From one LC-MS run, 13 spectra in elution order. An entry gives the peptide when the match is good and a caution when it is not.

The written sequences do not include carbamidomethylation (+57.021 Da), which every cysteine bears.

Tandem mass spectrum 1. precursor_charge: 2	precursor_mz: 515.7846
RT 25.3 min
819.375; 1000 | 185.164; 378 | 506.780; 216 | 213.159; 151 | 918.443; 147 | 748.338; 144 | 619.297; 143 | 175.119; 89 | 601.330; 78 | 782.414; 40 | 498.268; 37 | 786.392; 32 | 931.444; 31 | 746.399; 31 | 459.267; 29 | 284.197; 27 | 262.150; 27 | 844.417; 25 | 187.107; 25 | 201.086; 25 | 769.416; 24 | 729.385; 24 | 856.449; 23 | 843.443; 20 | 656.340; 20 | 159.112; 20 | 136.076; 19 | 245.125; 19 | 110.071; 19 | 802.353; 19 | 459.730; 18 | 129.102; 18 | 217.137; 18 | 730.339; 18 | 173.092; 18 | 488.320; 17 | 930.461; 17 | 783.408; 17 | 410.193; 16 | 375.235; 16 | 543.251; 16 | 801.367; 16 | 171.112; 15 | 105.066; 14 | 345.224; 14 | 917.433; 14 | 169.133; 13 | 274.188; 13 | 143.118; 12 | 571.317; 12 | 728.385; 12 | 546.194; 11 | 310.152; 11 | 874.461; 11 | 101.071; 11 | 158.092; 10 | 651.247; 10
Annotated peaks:
* 101.071 = a1
* 158.092 = y1-17
* 175.119 = y1
* 245.125 = y2-17
* 262.150 = y2
* 375.235 = y3
* 488.320 = y4
* 506.780 = prec-18^2
* 543.251 = b4
* 656.340 = b5
* 728.385 = y6-18
* 729.385 = y6-17
* 746.399 = y6
* 769.416 = b6
* 856.449 = b7
Putative peptide: QREELLSR
P(correct): 99%
Molecular formula: C42H75N15O15; Precursor mass error: -2.0 ppm; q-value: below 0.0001

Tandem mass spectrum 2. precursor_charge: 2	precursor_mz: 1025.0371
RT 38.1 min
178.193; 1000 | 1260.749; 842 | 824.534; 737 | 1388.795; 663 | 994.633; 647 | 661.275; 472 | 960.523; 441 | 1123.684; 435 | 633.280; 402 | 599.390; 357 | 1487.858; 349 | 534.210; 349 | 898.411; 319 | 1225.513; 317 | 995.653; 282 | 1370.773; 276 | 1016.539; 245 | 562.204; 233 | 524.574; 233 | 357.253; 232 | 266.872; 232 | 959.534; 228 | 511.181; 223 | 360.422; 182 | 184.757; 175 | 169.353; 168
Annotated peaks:
* 534.210 = a4
* 562.204 = b4
* 599.390 = y5
* 633.280 = a5
* 661.275 = b5
* 824.534 = y7
* 994.633 = y9
* 1016.539 = prec-17^2
* 1123.684 = y10
* 1260.749 = y11
* 1370.773 = y12-18
* 1388.795 = y12
* 1487.858 = y13
Putative peptide: YTCHVQHEGLPKPLTLR
P(correct): 90%
Molecular formula: C91H145N27O25S; Precursor mass error: -1.4 ppm; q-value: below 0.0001

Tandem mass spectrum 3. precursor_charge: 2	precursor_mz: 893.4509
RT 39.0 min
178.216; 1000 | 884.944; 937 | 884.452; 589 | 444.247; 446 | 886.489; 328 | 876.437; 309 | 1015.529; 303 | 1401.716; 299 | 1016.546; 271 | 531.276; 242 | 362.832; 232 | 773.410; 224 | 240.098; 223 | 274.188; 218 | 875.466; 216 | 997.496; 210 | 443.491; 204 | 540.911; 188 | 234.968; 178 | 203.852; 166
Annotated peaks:
* 240.098 = b2-17
* 274.188 = y2
* 531.276 = y4
* 773.410 = y6
* 884.452 = prec-18^2
* 884.944 = prec-17^2
* 886.489 = y7
* 1015.529 = y8
* 1401.716 = y11
Putative peptide: QQQEEKELLEQEVR
P(correct): 90%
Molecular formula: C74H124N22O29; Precursor mass error: -1.8 ppm; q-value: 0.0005

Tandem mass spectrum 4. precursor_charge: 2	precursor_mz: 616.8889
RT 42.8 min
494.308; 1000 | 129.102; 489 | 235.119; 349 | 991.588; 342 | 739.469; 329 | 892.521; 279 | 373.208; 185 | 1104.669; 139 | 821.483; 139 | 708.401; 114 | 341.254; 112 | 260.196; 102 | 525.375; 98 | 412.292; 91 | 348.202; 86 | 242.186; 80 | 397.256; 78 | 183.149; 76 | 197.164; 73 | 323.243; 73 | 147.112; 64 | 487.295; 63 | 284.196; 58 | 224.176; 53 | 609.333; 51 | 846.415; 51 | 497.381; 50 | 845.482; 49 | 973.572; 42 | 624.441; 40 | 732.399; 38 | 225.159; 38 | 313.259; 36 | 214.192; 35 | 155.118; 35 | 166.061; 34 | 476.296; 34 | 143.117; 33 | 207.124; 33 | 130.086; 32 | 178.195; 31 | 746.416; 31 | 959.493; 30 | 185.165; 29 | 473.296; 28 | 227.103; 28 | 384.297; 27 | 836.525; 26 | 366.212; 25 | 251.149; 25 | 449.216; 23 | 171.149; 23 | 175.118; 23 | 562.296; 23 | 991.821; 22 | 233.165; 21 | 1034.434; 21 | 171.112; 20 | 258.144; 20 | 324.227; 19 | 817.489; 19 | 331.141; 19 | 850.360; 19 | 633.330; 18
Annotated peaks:
* 129.102 = y1-18
* 130.086 = y1-17
* 143.117 = internal-VA-28
* 147.112 = y1
* 171.112 = internal-VA
* 207.124 = internal-PH-28
* 214.192 = a2
* 224.176 = b2-18
* 225.159 = b2-17
* 235.119 = internal-PH
* 242.186 = b2
* 251.149 = internal-HI
* 260.196 = y2
* 284.196 = internal-LVA
* 313.259 = a3
* 323.243 = b3-18
* 324.227 = b3-17
* 341.254 = b3
* 348.202 = internal-PHI
* 384.297 = a4
* 397.256 = y3
* 412.292 = b4
* 449.216 = internal-VDPH
* 476.296 = y4-18
* 487.295 = b9^2
* 494.308 = y4
* 497.381 = a5
* 525.375 = b5
* 609.333 = y5
* 624.441 = b6
* 708.401 = y6
* 739.469 = b7
* 821.483 = y7
* 836.525 = b8
* 892.521 = y8
* 973.572 = b9
* 991.588 = y9
* 1104.669 = y10
Putative peptide: KLVAIVDPHIK
P(correct): 99%
Molecular formula: C58H101N15O14; Precursor mass error: -1.6 ppm; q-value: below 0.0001

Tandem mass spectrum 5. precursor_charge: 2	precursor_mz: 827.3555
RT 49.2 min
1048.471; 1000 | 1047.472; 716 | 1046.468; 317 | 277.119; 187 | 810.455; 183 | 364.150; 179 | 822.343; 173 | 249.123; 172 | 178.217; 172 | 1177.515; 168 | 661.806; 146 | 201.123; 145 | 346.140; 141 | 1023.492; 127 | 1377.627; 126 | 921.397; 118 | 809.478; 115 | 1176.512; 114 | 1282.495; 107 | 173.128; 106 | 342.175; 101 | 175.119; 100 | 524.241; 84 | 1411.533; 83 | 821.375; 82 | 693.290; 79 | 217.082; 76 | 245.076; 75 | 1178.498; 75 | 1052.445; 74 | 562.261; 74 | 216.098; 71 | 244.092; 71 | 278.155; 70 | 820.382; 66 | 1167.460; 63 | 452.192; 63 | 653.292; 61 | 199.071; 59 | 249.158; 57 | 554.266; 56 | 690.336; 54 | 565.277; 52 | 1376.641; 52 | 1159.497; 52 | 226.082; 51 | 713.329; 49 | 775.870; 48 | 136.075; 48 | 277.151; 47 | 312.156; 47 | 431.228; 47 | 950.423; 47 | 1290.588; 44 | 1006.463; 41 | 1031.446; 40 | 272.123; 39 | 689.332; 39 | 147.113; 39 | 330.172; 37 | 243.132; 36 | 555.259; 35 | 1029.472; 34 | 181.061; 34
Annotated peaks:
* 136.075 = imm(Y)
* 147.113 = y1
* 272.123 = b3
* 278.155 = y2
* 555.259 = y4
* 713.329 = y6
* 1006.463 = y9-17
* 1023.492 = y9
Putative peptide: GVDEDDPVNSAYNMK
P(correct): 90%
Molecular formula: C68H104N18O28S; Precursor mass error: -1.4 ppm; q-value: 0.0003
Probable second peptide in the scan: NEEDDMVEMEEER [z=2] - y1 175.119, b2 244.092, y5 693.290, y7 921.397, y8 1052.445, y9 1167.460, y10 1282.495, y11 1411.533

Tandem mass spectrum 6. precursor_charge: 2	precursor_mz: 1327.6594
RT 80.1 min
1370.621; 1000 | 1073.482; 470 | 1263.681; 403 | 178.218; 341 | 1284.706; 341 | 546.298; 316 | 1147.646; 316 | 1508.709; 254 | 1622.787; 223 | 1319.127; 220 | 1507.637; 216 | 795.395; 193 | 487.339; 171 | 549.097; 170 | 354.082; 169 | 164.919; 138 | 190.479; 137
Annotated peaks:
* 546.298 = y5
* 1073.482 = y10
* 1147.646 = b11
* 1284.706 = b12
* 1370.621 = y13
Putative peptide: AAVLQELATHLHPAEPEEGDSNVAR
P(correct): 60%

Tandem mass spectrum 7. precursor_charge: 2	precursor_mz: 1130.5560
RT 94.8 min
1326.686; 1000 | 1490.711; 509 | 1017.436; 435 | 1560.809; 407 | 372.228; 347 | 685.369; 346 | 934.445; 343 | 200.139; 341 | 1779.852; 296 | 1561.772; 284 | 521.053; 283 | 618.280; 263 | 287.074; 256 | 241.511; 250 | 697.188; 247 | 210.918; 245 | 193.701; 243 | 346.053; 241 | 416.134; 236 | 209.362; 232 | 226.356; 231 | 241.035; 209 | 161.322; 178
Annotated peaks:
* 685.369 = y7
* 934.445 = b9
* 1326.686 = y13
* 1560.809 = y15
Putative peptide: VPDGIM(+15.99)AAYPATMLQPAASPSR
P(correct): 60%

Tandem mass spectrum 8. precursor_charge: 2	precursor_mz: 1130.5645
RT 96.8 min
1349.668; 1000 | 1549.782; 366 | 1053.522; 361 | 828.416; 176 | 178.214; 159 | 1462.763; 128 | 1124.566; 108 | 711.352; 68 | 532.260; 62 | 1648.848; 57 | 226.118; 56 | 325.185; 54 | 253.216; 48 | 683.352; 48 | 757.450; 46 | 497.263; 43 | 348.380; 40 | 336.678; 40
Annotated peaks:
* 226.118 = internal-PQ
* 325.185 = internal-GPAV
* 532.260 = y5
* 683.352 = a7
* 711.352 = b7
* 828.416 = y8
* 1053.522 = y10
* 1124.566 = y11
* 1349.668 = y13
* 1462.763 = y14
* 1549.782 = y15
* 1648.848 = y16
Putative peptide: WAEGPAVSLPQAPQPQAGGWGR
P(correct): 90%
Molecular formula: C102H150N30O29; Precursor mass error: -1.8 ppm; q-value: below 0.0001

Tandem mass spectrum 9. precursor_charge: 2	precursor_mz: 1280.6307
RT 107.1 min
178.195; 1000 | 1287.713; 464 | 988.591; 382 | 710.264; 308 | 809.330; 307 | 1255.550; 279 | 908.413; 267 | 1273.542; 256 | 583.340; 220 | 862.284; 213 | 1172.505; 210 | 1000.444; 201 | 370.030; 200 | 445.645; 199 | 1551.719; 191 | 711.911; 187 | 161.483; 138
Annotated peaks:
* 710.264 = b6
* 809.330 = b7
* 988.591 = y9
* 1172.505 = b10
* 1255.550 = b11-18
* 1273.542 = b11
* 1287.713 = y12
Putative peptide: ECPEGHVVTYTPMAPGNYLIAIK
P(correct): 60%

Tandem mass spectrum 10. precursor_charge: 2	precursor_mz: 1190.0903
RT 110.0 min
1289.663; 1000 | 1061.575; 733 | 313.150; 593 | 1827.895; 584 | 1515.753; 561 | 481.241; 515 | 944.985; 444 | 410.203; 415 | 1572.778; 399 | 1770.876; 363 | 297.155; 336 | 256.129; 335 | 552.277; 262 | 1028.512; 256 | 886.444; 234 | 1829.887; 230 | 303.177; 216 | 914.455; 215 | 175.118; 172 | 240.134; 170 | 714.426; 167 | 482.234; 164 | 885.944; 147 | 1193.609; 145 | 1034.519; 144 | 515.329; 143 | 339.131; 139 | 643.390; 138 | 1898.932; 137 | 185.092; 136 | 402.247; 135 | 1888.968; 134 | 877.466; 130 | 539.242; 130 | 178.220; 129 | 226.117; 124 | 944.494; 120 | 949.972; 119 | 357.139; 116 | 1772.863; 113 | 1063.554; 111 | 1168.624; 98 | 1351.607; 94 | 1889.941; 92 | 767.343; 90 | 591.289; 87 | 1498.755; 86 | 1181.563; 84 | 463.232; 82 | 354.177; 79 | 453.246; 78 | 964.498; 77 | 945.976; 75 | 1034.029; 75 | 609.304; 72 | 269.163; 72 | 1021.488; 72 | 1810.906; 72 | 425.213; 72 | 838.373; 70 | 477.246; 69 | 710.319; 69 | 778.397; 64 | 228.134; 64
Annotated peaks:
* 175.118 = y1
* 185.092 = b2
* 226.117 = internal-AGP
* 228.134 = a3
* 240.134 = internal-PAA
* 256.129 = b3
* 297.155 = internal-AAGP
* 303.177 = y2
* 313.150 = b4
* 402.247 = y3
* 410.203 = b5
* 453.246 = a6
* 463.232 = b6-18
* 481.241 = b6
* 515.329 = y4
* 552.277 = b7
* 591.289 = b8-18
* 609.304 = b8
* 643.390 = y5
* 714.426 = y6
* 885.944 = y16^2
* 886.444 = y16^2 M+1
* 914.455 = y17^2
* 949.972 = y18^2
* 1034.029 = y20^2
* 1061.575 = y9
* 1181.563 = prec-17^2
* 1289.663 = y11
* 1515.753 = y13
* 1572.778 = y14
* 1770.876 = y16
* 1827.895 = y17
* 1898.932 = y18
Putative peptide: (+42.01)-AAAGPAAGPTGPEPMPSYAQLVQR
P(correct): 99%
Molecular formula: C104H163N29O33S; Precursor mass error: -1.2 ppm; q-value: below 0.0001

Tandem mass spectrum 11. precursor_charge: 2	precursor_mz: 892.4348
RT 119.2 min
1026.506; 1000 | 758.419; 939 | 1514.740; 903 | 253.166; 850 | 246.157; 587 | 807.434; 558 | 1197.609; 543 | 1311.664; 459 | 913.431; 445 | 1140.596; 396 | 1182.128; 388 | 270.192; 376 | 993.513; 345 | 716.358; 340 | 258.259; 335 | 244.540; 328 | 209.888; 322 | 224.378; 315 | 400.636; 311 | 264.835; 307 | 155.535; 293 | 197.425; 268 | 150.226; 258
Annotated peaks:
* 270.192 = y2-18
* 807.434 = y6
* 993.513 = y7
* 1140.596 = y8
* 1197.609 = y9
* 1311.664 = y10
Putative peptide: LTEENGFWYLDQIR
P(correct): 90%
Molecular formula: C82H118N20O25; Precursor mass error: -1.5 ppm; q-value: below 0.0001

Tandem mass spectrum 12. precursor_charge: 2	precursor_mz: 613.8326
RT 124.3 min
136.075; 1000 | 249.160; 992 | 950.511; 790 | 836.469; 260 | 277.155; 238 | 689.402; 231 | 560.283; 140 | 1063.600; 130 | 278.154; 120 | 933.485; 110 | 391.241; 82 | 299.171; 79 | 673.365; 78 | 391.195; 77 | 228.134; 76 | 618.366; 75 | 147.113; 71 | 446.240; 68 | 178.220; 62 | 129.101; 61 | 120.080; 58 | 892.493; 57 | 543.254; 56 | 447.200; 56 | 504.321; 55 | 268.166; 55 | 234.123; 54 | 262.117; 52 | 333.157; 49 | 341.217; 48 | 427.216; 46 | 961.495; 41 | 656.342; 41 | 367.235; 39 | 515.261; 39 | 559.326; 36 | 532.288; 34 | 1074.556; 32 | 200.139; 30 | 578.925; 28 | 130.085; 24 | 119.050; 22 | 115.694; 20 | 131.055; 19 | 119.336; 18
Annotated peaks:
* 120.080 = imm(F)
* 129.101 = y1-18
* 130.085 = y1-17
* 136.075 = imm(Y)
* 147.113 = y1
* 200.139 = internal-LN-28
* 228.134 = internal-LN
* 234.123 = internal-NF-28
* 249.160 = a2
* 262.117 = internal-NF
* 277.155 = b2
* 278.154 = y2
* 299.171 = internal-ANL
* 333.157 = internal-NFA
* 341.217 = internal-NLI
* 391.195 = b3
* 391.241 = y3
* 446.240 = internal-LNFA
* 447.200 = internal-NFAN
* 504.321 = y4
* 618.366 = y5
* 689.402 = y6
* 836.469 = y7
* 933.485 = y8-17
* 950.511 = y8
* 1063.600 = y9
Putative peptide: YLNFANLIMK
P(correct): 99%
Molecular formula: C58H91N13O14S; Precursor mass error: -1.8 ppm; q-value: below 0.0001

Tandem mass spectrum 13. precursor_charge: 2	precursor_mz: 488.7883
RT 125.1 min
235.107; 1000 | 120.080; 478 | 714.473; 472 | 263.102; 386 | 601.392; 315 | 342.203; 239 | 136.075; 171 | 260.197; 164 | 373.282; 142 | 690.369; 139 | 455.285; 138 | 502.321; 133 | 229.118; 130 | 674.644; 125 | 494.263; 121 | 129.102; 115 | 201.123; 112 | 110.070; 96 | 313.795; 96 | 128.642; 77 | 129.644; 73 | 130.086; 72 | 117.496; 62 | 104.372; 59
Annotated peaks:
* 120.080 = imm(F)
* 129.102 = y1-18
* 130.086 = y1-17
* 201.123 = internal-VE-28
* 229.118 = internal-VE
* 235.107 = a2
* 260.197 = y2
* 263.102 = b2
* 342.203 = internal-LVE
* 373.282 = y3
* 455.285 = internal-LVEI
* 502.321 = y4
* 601.392 = y5
* 714.473 = y6
Putative peptide: DFLVEILK
P(correct): 99%
Molecular formula: C47H77N9O13; Precursor mass error: -2.1 ppm; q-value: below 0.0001

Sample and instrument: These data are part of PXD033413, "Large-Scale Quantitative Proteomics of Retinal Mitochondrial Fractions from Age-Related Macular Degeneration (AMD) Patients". The specimen is from Homo sapiens. The protease here was trypsin. The spectra were recorded on Orbitrap Fusion Lumos.